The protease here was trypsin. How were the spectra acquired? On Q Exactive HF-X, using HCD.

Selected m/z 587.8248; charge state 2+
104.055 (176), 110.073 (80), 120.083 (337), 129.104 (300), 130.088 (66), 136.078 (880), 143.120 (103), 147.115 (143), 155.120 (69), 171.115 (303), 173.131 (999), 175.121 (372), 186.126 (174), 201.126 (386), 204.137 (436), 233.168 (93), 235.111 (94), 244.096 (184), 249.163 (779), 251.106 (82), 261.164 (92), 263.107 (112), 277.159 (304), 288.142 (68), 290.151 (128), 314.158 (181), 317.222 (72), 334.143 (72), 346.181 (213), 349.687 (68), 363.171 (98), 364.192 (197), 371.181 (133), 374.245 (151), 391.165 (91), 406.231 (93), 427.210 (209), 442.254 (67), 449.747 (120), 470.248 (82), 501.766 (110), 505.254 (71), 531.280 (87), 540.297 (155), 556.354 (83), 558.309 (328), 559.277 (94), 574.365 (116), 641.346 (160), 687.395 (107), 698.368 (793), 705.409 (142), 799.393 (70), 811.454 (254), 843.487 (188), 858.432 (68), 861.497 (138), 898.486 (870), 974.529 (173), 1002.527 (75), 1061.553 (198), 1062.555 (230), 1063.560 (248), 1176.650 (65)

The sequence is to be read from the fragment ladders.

The 2+ precursor at m/z 587.8248 corresponds to a neutral mass of 1173.635 Da.

y series read C-terminus first; origin at water plus a proton (19.018):
y1 175.121: +156.103 = R
y2 290.151: +115.030 = D
y3 427.210: +137.059 = H
y4 540.297: +113.087 = L/I
y5 641.346: +101.049 = T
y6 698.368: +57.022 = G
y7 811.454: +113.086 = L/I
y8 898.486: +87.032 = S
y9 1061.553: +163.067 = Y
From the last y ion up to MH+: 113.09 = L/I

b series | from N-terminus | start H+ (1.007):
b2 277.159: +276.152 = maybe L/I + Y; order not shown
b3 364.192: +87.033 = S

The match is the peptide LYSLGTLHDR. Its calculated mass is 1173.614 Da. The steps do not tell L from I, so the letters chosen there are not shown by the ladders.

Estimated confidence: secure, 99%
Peak assignments:
* 175.121 = y1
* 290.151 = y2
* 427.210 = y3
* 540.297 = y4
* 641.346 = y5
* 698.368 = y6
* 349.687 = y6 2+
* 811.454 = y7
* 406.231 = y7 2+
* 898.486 = y8
* 449.747 = y8 2+
* 1061.553 = y9
* 531.280 = y9 2+
* 277.159 = b2
* 364.192 = b3
* 346.181 = b3-H2O
* 249.163 = a2
* 143.120 = internal LG-CO
* 171.115 = internal LG
* 173.131 = internal SL-CO
* 201.126 = internal SL
* 251.106 = internal YS
* 110.073 = H immonium
* 136.078 = Y immonium
* 1062.555 = y9 isotope
* 1063.560 = y9 2nd isotope